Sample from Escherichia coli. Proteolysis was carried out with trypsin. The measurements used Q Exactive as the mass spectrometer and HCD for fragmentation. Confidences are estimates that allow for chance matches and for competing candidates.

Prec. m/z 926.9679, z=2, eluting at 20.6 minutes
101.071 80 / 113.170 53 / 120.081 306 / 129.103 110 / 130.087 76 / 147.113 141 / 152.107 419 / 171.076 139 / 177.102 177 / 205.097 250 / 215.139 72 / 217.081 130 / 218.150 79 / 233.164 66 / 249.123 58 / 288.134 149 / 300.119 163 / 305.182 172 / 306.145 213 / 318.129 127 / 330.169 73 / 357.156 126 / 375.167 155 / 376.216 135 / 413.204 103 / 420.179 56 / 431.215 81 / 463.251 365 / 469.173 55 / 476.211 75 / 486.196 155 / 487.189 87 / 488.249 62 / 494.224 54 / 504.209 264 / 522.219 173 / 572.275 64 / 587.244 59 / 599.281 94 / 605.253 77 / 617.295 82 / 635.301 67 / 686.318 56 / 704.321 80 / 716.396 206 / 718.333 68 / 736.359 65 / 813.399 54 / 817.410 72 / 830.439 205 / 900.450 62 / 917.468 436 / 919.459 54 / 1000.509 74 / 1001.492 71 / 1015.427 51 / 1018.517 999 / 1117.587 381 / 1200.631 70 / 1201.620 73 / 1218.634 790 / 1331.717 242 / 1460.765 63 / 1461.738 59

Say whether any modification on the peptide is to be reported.
Yes, the following: crotonylation on K13.

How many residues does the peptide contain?
A total of 18 residues.

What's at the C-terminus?
Lysine [K].

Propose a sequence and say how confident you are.
GFTSEITVTSNGK[Crotonyl]SASAK, 0.99

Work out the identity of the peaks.
mz,ion
147.113,y1 +K
218.150,y2 +A
305.182,y3 +S
376.216,y4 +A
463.251,y5 +S
716.396,y7 +GK[Crotonyl]
830.439,y8 +N
917.468,y9 +S
1018.517,y10 +T
1117.587,y11 +V
1218.634,y12 +T
1331.717,y13 +I
1460.765,y14 +E
205.097,b2 +GF
306.145,b3 +T
522.219,b5 +SE
635.301,b6 +I
736.359,b7 +T
129.103,y1-H2O
130.087,y1-NH3
900.450,y9-NH3
1000.509,y10-H2O
1001.492,y10-NH3
1200.631,y12-H2O
288.134,b3-H2O
375.167,b4-H2O
504.209,b5-H2O
617.295,b6-H2O
817.410,b8-H2O
177.102,a2
494.224,a5
215.139,int(IT)
217.081,int(SE)
249.123,int(FT)
300.119,int(TSE-H2O)
318.129,int(TSE)
330.169,int(SEI)
431.215,int(TSEI)
120.081,imm(F)

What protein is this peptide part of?
Phosphocarrier protein HPr (ptsH, P0AA06), residues 28 to 45.

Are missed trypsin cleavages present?
It has none.